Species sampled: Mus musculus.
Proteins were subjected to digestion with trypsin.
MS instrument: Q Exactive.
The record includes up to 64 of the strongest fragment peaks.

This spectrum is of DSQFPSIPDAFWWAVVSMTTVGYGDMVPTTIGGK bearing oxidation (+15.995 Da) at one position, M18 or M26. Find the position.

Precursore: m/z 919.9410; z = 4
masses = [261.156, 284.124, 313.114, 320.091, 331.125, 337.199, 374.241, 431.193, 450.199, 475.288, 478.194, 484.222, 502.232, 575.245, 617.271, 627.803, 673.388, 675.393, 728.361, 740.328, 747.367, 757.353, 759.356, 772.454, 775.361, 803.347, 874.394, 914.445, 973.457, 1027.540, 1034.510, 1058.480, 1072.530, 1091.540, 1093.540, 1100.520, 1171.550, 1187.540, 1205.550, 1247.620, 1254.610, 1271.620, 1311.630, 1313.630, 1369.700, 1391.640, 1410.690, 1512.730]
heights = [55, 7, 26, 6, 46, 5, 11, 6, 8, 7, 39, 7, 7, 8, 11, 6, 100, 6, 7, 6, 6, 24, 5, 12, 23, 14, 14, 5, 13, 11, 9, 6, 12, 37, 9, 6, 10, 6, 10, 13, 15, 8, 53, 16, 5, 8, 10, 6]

y11 at 1091.540, y12 at 1254.610 and y13 at 1311.630 will fit M26 but will not fit M18. The location is M26: DSQFPSIPDAFWWAVVSMTTVGYGDM[+15.9949]VPTTIGGK.

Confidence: 0.99
Labelled peaks: 673.388 is y7 | 261.156 is y3 | 1311.630 is y13 | 331.125 is b3 | 478.194 is b4 | 1091.540 is y11 | 313.114 is b3-18 | 757.353 is b7-18 | 775.361 is b7 | 1254.610 is y12 | 803.347 is internal PDAFWW | 1247.620 is y13-64 | 772.454 is y8 | 374.241 is y4 | 617.271 is internal PDAFW | 1027.540 is y11-64 | 1205.550 is b11 | 1410.690 is y14 | 1034.510 is y10 | 450.199 is a4 | 575.245 is b5 | 1391.640 is b12 | 284.124 is internal PDA | 475.288 is y5 | 320.091 is internal GDM[+15.9949] | 431.193 is internal PDAF | 627.803 is y12(2+) | 747.367 is y15-18(2+) | 1058.480 is b10 | 1187.540 is b11-18 | 337.199 is y7(2+)